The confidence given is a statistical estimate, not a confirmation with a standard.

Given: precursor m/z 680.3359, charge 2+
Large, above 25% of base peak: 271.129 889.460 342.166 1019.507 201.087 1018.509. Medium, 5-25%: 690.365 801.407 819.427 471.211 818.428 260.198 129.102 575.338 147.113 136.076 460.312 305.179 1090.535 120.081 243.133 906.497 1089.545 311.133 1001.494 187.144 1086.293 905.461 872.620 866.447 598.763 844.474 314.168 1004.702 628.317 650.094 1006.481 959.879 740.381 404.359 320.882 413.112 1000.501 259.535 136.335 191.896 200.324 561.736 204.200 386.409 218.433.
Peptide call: [+27.9949]-ELAEAQDDSILK
Confidence in the match: 0.90
Competing matches: none close
Precursor mass error: +0.5 ppm
Explained intensity: 68%
Bonds covered: 9 of 11
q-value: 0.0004
From protein: ATP synthase F(0) complex subunit e, mitochondrial (Atp5me, Q06185)
Residues: 60-71
Species: Mus musculus
Observed mass: 1358.657 Da
Order taken from the database: E1-L2, S9-I10
Peak annotations:
- y1, 147.113
- y2, 260.198
- y4, 460.312
- y5, 575.338
- y6, 690.365
- y7, 818.428
- y8, 889.460
- y9, 1018.509
- y10, 1089.545
- b2, 271.129
- b3, 342.166
- b4, 471.211
- y1-H2O, 129.102
- y7-NH3, 801.407
- y9-H2O, 1000.501
- y9-NH3, 1001.494
- a2, 243.133
- a3, 314.168
- internal-AE, 201.087
- y7 isotope, 819.427
- y9 isotope, 1019.507

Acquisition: The sample is from Mus musculus. Sample details: strain: CD-1 IGS. Proteins were proteolysed with trypsin. For these measurements the instrument was Orbitrap Fusion.